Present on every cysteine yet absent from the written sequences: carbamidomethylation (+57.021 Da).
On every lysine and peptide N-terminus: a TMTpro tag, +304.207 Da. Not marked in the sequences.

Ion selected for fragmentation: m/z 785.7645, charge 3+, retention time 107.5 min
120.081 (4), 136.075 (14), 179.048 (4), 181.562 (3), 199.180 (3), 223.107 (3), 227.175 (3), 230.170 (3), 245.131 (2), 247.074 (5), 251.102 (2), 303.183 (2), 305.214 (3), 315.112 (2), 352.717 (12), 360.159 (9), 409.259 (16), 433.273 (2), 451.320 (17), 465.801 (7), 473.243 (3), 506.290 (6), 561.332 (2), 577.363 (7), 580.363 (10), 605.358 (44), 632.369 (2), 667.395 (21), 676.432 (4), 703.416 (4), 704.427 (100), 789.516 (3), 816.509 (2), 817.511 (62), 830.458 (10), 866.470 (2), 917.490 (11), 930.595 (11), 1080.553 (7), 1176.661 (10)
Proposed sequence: GSGVVIIMDVYSYSEK
Match confidence: 0.99
PTMs: only the fixed ones
Calculated mass: 2354.2689 Da
Share of listed intensity explained: 84%
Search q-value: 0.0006
Protein: Peroxisomal multifunctional enzyme type 2 (HSD17B4, P51659)
Position in protein: 436-451
Organism: Homo sapiens
Order not fixed by the main ion series: G1-G3, M8-D9
Fragment assignments:
120.081 4 ?
136.075 14 immonium Y
179.048 4 ?
181.562 3 ?
199.180 3 II-CO internal
223.107 3 YS-CO internal
227.175 3 II internal
230.170 3 ?
245.131 2 IM internal
247.074 5 MD internal
251.102 2 YS internal
303.183 2 ?
305.214 3 cleaved tag
315.112 2 ?
352.717 12 ?
360.159 9 IMD internal
409.259 16 ?
433.273 2 ?
451.320 17 y1
465.801 7 ?
473.243 3 IIMD internal
506.290 6 b3
561.332 2 ?
577.363 7 a4
580.363 10 y2
605.358 44 b4
632.369 2 ?
667.395 21 y3
676.432 4 a5
703.416 4 ?
704.427 100 b5
789.516 3 a6
816.509 2 ?
817.511 62 b6
830.458 10 y4
866.470 2 ?
917.490 11 y5
930.595 11 b7
1080.553 7 y6
1176.661 10 b9

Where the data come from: Species sampled: Homo sapiens. HEK293T lysate (10–20 µg) treated with compounds (50 µM, 1 h), DBIA probe labelling, SP3 one-pot digestion (Lys-C/trypsin), TMT 18-plex labelling, streptavidin enrichment of probe-labelled cysteine peptides, fractionation, Orbitrap Eclipse LC-MS/MS. Recorded for this sample: strain: HEK293T; material: cell lysate; extract: DBIA-labelled cysteine peptides, streptavidin enrichment. Enzyme: trypsin. Setup: Orbitrap Eclipse, HCD.